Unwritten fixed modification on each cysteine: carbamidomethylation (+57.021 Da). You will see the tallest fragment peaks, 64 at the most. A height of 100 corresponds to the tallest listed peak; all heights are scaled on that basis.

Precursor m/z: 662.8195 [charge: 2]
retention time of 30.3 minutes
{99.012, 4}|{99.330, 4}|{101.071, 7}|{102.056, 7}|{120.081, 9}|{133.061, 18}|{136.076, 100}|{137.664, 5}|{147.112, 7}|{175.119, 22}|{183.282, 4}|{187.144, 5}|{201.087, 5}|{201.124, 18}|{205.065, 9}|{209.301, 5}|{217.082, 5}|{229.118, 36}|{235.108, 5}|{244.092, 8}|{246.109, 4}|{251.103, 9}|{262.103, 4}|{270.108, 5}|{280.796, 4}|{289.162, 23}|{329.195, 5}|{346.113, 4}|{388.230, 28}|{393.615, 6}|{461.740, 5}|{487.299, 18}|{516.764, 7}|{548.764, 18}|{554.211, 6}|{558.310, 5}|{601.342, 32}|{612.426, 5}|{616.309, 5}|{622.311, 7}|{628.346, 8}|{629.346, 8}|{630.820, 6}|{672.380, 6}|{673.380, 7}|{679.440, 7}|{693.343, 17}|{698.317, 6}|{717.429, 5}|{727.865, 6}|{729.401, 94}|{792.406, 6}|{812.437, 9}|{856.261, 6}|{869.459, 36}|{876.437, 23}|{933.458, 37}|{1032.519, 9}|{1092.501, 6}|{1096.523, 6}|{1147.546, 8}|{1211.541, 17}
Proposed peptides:
- IDYGM[Oxidation]GANVVNR - 0.99
Precursor mass error: +0.2 ppm; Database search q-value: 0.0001; Organism: Synechocystis sp.; Precursor neutral mass: 1323.624 Da
What each peak is: imm(Y) at 136.076; y(1) at 175.119; a(2) at 201.124; internal GM[Oxidation] at 205.065; b(2) at 229.118; y(2) at 289.162; y(3) at 388.230; y(4) at 487.299; y(10)-CH4SO^2 at 516.764; y(10)^2 at 548.764; y(5) at 601.342; p-CH4SO^2 at 630.820; y(6) at 672.380; y(7) at 729.401; y(8)-CH4SO at 812.437; y(9)-CH4SO at 869.459; y(8) at 876.437; y(9) at 933.458; y(10)-CH4SO at 1032.519; y(10) at 1096.523; y(11)-CH4SO at 1147.546; y(11) at 1211.541

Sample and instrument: Sample source (organism): Synechocystis sp. PCC 6803 substr. GT-I. Sample details: strain: PCC 6803 substrain GT-I; material: cells; medium: BG-11; setting: turbidostat photobioreactor, artificial day-night light regime, 7% CO2. The protease used was trypsin. These are HCD spectra acquired on Q Exactive HF.